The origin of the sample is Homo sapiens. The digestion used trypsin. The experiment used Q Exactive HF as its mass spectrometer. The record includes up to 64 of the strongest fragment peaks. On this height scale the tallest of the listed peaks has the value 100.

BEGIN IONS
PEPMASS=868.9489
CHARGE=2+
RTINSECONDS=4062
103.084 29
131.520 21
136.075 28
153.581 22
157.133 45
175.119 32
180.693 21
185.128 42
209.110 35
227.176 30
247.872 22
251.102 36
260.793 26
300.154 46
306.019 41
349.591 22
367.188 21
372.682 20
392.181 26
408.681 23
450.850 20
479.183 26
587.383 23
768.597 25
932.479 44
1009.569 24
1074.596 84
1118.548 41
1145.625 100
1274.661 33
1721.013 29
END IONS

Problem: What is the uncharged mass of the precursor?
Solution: Applying (m/z − 1.00728) × 2 yields 1735.883 Da.

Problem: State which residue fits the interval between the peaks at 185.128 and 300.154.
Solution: Peak-to-peak difference 115.026; matches aspartate (D), residue mass 115.027.

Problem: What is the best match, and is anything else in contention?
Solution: AIDYEAC(+57.02)DLVTLVVR
Estimated probability: 0.99

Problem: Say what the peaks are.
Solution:
m/z 136.075: Y immonium
m/z 157.133: a(2)
m/z 175.119: y(1)
m/z 185.128: b(2)
m/z 300.154: b(3)
m/z 392.181: IDY internal
m/z 587.383: y(5)
m/z 1074.596: y(9)
m/z 1145.625: y(10)
m/z 1274.661: y(11)

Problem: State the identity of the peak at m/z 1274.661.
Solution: m/z 1274.661 is assigned as y(11), that is, the last 11 residues (EACDLVTLVVR), charge 1+.

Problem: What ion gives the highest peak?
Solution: m/z 1145.625 is due to y(10), that is, the last 10 residues (ACDLVTLVVR), charge 1+.

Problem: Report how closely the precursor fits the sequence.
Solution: The m/z calculates to 868.9480, so the error is +1.0 ppm.